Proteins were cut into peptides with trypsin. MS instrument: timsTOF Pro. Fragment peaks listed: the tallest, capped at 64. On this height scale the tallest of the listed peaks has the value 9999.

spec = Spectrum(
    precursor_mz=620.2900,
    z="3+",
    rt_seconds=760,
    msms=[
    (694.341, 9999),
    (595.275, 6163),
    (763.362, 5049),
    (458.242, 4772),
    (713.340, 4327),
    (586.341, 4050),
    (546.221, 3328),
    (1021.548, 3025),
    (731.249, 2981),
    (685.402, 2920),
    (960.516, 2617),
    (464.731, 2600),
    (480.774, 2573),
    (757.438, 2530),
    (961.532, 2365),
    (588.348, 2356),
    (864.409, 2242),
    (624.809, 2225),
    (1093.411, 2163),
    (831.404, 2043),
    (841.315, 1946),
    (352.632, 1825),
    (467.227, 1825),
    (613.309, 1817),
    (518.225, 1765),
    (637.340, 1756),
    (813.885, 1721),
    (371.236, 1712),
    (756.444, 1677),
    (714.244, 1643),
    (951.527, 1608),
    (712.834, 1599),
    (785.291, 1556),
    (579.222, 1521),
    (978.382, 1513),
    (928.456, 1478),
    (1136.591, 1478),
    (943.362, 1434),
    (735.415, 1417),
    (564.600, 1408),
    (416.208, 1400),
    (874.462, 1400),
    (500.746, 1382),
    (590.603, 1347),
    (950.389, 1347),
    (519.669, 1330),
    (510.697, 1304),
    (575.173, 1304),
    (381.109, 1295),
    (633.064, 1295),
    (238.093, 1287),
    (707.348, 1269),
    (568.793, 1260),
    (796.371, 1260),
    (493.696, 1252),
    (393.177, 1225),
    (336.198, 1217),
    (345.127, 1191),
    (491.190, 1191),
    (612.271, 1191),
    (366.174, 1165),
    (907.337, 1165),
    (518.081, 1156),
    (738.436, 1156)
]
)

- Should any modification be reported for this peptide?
  Yes: carbamidomethylation on C5.

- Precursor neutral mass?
  1857.848 Da. Working: subtract the proton mass 1.00728 from the m/z, then multiply by 3.

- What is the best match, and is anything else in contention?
  MTTTC(+57.02)QDAGHAVKPWR
P(correct): 0.99
Close rivals: none close

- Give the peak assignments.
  {"y13^2+": 763.362, "y3": 458.242, "y4": 586.341, "y9": 1021.548, "y5": 685.402, "y15^2+": 864.409, "y14^2+": 813.885, "y6": 756.444, "y12^2+": 712.834, "b11-NH3^2+": 579.222, "y10": 1136.591, "y10^2+": 568.793, "TTC(+57.02)Q internal": 491.190}